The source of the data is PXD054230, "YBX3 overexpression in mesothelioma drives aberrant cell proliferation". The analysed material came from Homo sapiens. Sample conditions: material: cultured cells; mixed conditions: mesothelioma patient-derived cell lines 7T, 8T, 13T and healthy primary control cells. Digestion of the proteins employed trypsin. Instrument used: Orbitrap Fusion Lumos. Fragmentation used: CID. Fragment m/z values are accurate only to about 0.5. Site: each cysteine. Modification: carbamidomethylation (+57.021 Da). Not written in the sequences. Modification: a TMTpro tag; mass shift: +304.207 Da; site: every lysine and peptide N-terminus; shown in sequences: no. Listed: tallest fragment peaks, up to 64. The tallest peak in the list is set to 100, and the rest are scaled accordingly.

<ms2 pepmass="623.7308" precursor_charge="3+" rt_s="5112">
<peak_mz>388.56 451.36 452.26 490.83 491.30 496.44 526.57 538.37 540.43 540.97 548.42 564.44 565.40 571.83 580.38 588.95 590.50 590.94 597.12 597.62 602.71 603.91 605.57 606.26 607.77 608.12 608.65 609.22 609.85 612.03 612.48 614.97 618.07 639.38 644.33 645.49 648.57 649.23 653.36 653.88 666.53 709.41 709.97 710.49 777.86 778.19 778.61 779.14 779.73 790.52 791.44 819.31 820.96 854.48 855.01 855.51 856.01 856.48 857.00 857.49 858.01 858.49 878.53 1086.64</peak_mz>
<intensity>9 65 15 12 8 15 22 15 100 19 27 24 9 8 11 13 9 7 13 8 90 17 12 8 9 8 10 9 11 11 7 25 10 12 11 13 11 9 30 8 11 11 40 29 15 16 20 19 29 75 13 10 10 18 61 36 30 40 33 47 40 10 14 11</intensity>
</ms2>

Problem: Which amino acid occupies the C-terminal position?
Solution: Lysine, K.

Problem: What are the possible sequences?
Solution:
1. KWGVPIEK (confidence 0.98)

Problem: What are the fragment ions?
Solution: [(451.36, "y1 +K"), (580.38, "y2 +E"), (790.52, "y4 +PI"), (490.83, "b3 2+ +KWG"), (540.43, "b4 2+ +V"), (588.95, "b5 2+ +P"), (645.49, "b6 2+ +I"), (709.97, "b7 2+ +E"), (618.07, "precursor-H2O 3+"), (452.26, "y1 isotope"), (791.44, "y4 isotope")]

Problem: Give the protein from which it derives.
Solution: DNA topoisomerase 1 (TOP1, P11387), residues 735 to 742.

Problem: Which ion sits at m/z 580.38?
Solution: Assignment for m/z 580.38: y2, i.e. the last 2 residues (EK), charge 1+.

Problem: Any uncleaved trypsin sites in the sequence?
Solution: Cleavage was missed after K1, for a total of 1.